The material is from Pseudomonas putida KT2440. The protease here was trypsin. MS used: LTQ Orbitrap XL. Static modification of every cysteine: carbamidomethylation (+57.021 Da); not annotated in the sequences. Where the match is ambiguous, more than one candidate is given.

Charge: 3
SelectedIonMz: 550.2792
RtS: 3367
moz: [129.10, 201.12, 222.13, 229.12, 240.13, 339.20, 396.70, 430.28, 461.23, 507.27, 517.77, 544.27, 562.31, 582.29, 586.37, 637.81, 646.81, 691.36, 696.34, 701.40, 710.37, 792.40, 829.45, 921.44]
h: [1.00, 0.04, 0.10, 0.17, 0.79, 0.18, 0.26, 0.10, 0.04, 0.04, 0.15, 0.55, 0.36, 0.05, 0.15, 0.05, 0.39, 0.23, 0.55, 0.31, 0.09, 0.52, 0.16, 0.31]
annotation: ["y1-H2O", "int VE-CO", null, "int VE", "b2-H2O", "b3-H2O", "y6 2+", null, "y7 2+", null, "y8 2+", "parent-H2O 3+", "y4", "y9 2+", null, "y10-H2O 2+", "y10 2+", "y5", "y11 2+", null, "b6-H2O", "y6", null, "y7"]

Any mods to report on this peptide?
No modification to report.

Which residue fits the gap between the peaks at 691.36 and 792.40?
The observed gap, 101.04, agrees with the residue mass of threonine (T), 101.05.

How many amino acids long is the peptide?
Its length is 13 residues.

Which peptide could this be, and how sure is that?
1) EKVEEIETEQMRK (99%)

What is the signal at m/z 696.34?
m/z 696.34 is labelled y11 2+, which refers to the last 11 residues (VEEIETEQMRK), charge 2+.

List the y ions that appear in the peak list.
y4, y5, y6, y7, y8, y9, y10 and y11.